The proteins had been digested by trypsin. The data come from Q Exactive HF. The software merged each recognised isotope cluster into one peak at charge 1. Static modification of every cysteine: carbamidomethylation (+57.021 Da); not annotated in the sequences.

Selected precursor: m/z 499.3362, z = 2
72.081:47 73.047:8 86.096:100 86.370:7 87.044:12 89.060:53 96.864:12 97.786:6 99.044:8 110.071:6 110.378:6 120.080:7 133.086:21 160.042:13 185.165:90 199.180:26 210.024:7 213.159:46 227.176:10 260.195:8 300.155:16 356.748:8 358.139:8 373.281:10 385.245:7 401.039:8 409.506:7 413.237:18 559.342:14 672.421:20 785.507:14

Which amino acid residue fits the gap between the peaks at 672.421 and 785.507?
Spacing 113.086 -> leucine or isoleucine (L/I), residue mass 113.084.

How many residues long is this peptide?
Its length is 9 residues.

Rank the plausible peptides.
* VLIIGELLK (0.99)

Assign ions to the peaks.
immonium L/I (86.096), a2 (185.165), immonium V (72.081), b2 (213.159), int. LI-CO (199.180), y6 (672.421), int. IIGE (413.237), int. IGE (300.155), y5 (559.342), y7 (785.507), int. LI (227.176), y3 (373.281), y2 (260.195)

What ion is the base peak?
The peak at m/z 86.096 is assigned to immonium L/I, which represents the immonium ion of leucine or isoleucine.

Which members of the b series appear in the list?
b2.